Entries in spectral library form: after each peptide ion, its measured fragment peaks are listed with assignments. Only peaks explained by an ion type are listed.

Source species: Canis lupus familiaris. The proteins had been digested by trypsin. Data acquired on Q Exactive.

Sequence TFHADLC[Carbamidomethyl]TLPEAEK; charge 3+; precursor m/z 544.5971
102.055 3 imm. E
110.072 28 imm. H
120.081 7 imm. F
129.102 20 y1-H2O
130.087 14 y1-NH3
133.043 29 imm. C(cam)
147.113 21 y1
173.092 4 internal EA-CO
199.108 18 internal PE-CO
201.087 6 internal EA
209.104 10 internal HA
221.128 10 a2
227.103 39 internal PE
258.145 13 y2-H2O
276.155 12 y2
285.134 4 internal FH
286.627 5 b5 2+
287.149 20 y5 2+
298.140 31 internal PEA
324.130 18 internal HAD
347.193 39 y3
368.172 4 b3-H2O
386.182 23 b3
427.183 22 internal PEAE
437.215 7 internal HADL
457.218 9 b4
458.224 10 y4-H2O
471.198 5 internal FHAD
476.236 14 y4
554.235 5 b5-H2O
572.247 35 b5
573.290 100 y5
657.338 9 a6
667.319 5 b6-H2O
685.330 28 b6
787.422 8 y7
845.356 6 b7
928.399 10 b8-H2O
946.406 4 b8
Probability: 99%